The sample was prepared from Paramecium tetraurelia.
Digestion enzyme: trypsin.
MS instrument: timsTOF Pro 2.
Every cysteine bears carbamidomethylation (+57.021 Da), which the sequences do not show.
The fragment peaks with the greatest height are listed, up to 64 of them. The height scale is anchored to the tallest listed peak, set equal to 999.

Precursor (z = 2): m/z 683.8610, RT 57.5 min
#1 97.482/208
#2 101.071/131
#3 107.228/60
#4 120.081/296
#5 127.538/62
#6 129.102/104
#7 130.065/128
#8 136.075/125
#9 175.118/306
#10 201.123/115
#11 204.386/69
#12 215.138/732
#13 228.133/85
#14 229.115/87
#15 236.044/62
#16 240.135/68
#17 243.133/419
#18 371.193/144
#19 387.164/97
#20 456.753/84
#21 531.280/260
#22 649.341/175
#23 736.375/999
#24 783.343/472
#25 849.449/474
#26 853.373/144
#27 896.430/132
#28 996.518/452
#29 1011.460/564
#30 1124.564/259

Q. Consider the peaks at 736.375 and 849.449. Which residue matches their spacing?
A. A gap of 113.074 fits leucine or isoleucine (L/I), residue mass 113.084.

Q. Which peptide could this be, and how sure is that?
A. IEQFLSFQAQR, 99%

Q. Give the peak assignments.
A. Q immonium (101.071) | F immonium (120.081) | y1 (175.118) | int LS (201.123) | a2 (215.138) | b2 (243.133) | b3 (371.193) | y5 (649.341) | y6 (736.375) | y7 (849.449) | y8 (996.518) | y9 (1124.564)

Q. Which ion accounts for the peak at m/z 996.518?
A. The ion y8 accounts for m/z 996.518: the last 8 residues (FLSFQAQR), charge 1+.

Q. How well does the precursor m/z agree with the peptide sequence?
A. Theory gives m/z 683.8593; the error is then +2.4 ppm.

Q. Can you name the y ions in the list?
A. y1, y5, y6, y7, y8 and y9.

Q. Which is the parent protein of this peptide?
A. Uncharacterized protein (GSPATT00021675001, A0DZP0), residues 292 to 302 (not unique: other genes encoding it, 1).